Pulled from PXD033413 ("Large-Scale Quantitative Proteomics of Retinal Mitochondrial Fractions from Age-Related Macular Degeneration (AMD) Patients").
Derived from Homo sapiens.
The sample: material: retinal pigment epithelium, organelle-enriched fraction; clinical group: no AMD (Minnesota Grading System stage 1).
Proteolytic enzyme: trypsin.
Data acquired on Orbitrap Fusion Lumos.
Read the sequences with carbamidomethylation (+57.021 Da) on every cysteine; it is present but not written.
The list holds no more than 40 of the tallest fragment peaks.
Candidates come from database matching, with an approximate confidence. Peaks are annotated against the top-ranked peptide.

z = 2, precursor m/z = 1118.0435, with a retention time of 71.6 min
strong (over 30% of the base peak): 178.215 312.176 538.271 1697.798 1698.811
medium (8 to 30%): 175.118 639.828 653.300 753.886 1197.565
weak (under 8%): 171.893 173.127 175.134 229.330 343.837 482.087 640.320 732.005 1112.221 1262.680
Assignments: 175.12: y1 +R, 312.18: y2 +H, 538.27: y4 +PE, 653.30: y5 +D, 639.83: y10++, 753.89: y12++ +LD, 1697.80: b14, 1698.81: b14 isotope
Leading candidate: LLEEEDLDELNIRDPEHR (prob. 90%)
Modified residues: none
Molecular formula: C94H151N27O36
Monoisotopic mass: 2234.0815 Da
Error: -4.1 ppm
Bond coverage: 6 of 17
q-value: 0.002
From protein: SAM and SH3 domain-containing protein 1 (SASH1, O94885)
Position in protein: 667-684
Protein's organism: Homo sapiens
Measured neutral mass: 2234.072 Da
Order not shown by the fragments: L1-D6, L7-D8, E9-R13, P15-E16